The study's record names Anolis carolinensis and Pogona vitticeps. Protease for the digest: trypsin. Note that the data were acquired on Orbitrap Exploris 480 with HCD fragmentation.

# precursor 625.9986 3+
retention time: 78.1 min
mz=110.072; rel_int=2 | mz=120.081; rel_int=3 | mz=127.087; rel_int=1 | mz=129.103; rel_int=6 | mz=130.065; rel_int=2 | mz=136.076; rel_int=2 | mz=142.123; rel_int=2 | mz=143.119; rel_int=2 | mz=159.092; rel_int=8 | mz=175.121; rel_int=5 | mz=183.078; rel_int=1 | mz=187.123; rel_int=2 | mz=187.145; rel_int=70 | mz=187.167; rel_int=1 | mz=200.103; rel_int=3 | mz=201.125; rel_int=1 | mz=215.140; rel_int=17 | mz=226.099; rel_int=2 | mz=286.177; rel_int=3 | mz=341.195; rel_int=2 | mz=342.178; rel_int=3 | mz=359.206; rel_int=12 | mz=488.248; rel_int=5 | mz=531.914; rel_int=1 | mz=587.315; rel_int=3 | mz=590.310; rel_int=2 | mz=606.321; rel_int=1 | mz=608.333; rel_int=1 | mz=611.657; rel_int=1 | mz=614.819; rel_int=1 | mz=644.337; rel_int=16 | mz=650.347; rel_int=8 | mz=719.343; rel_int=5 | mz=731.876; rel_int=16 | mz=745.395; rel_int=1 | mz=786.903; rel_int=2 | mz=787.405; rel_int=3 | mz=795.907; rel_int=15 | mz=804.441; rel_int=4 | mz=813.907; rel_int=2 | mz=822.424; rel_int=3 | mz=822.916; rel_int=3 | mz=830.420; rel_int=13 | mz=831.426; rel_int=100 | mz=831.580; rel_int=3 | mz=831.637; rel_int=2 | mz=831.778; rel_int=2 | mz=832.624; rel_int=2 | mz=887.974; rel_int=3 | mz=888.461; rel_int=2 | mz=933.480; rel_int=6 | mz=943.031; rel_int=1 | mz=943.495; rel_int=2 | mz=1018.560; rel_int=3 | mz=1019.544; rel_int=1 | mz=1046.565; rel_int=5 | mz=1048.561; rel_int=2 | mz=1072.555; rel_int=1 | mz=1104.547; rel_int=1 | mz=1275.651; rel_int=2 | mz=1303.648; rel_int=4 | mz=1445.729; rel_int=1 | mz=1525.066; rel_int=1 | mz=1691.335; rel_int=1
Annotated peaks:
175.121,y1 +R
359.206,y3 +PS
488.248,y4 +E
587.315,y5 +V
644.337,y6 +G
830.420,y7 +W
943.495,y8 +I
1072.555,y9 +E
650.347,y11++ +AR
731.876,y12++ +Y
795.907,y13++ +Q
831.426,y14++ +A
887.974,y15++ +I
215.140,b2 +TI
286.177,b3 +A
804.441,b7
933.480,b8 +E
1046.565,b9 +I
341.195,y3-H2O
342.178,y3-NH3
606.321,y10-NH3++
1445.729,y12-NH3
786.903,y13-H2O++
822.424,y14-H2O++
822.916,y14-NH3++
787.405,b7-NH3
187.145,a2
200.103,AQ internal
136.076,imm. Y
159.092,imm. W
Shortlist: {"TIAQYAREIWGVEPSR": "very high"}
PTMs: none | Formula: C84H130N24O25 | Monoisotopic mass: 1874.9639 Da | Intensity explained: 83% | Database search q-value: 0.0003 | Measured neutral mass: 1874.974 Da | Order not fixed by the main ion series: A6-R7, P14-S15